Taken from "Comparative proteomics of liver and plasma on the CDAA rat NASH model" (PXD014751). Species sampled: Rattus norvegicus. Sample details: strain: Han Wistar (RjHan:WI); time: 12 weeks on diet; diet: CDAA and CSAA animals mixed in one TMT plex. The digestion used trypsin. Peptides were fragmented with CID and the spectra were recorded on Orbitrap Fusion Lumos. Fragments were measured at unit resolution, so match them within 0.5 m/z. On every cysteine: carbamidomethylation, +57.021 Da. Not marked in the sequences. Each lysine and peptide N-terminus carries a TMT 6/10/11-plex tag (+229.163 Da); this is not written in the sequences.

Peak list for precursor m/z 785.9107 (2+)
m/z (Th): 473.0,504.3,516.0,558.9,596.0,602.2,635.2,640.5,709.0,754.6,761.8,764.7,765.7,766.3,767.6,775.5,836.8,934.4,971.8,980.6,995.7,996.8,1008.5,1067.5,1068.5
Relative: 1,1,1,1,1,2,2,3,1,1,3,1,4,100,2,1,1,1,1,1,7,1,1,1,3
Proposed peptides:
1. MDDLTFDQK (0.75)
Neutral mass: 1569.807 Da
Peaks accounted for: 766.3 -> y4+ | 602.2 -> y3-NH3+